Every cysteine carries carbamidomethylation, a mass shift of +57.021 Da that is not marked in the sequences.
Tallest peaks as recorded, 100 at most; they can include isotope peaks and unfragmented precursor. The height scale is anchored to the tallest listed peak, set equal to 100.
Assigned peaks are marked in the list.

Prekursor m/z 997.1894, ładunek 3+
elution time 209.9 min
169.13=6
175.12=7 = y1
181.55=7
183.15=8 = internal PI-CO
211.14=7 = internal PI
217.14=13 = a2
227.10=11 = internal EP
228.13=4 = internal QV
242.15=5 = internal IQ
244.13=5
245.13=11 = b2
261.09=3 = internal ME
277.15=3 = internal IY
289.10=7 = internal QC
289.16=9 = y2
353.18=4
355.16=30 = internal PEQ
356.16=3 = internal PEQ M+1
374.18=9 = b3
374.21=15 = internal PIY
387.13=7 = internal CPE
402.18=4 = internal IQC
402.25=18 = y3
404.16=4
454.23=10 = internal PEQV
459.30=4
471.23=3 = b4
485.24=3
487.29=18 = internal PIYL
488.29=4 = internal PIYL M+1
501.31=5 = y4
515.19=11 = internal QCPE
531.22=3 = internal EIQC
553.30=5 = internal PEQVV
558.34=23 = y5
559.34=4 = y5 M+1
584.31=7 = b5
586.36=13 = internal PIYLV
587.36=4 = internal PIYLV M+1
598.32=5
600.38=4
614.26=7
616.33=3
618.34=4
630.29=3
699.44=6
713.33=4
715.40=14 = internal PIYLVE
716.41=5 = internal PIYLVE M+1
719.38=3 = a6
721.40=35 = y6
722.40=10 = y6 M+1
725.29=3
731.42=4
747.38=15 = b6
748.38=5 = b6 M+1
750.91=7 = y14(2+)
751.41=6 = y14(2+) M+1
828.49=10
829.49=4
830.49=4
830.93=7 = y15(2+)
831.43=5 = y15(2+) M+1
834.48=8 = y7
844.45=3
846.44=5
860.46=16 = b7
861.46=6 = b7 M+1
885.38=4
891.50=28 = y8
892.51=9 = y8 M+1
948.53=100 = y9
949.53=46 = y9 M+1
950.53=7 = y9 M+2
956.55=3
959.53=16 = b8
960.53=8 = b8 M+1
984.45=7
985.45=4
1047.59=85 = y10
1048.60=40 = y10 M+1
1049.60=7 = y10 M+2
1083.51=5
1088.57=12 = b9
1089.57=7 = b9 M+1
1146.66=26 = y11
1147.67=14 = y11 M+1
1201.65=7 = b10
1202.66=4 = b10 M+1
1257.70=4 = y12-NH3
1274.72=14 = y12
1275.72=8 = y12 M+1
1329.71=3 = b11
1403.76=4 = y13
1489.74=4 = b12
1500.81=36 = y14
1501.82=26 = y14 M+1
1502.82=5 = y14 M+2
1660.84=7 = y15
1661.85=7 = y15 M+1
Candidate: LMEPIYLVEIQCPEQVVGGIYGVLNR (prob. 99%)
Formula: C135H217N33O39S2
Calculated mass: 2988.5453 Da
Mass error: +0.4 ppm
Cleavages seen: 24 of 25
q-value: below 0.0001
Protein: Elongation factor 2 (EEF2, P13639)
Residues: 740-765
Protein's organism: Homo sapiens
Precursor neutral mass: 2988.546 Da

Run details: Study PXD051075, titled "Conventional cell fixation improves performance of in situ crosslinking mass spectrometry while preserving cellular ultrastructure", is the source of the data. Species in the dataset: Escherichia coli and Homo sapiens. Proteins were digested with trypsin. The instrument was Orbitrap Eclipse, and the fragmentation method was HCD.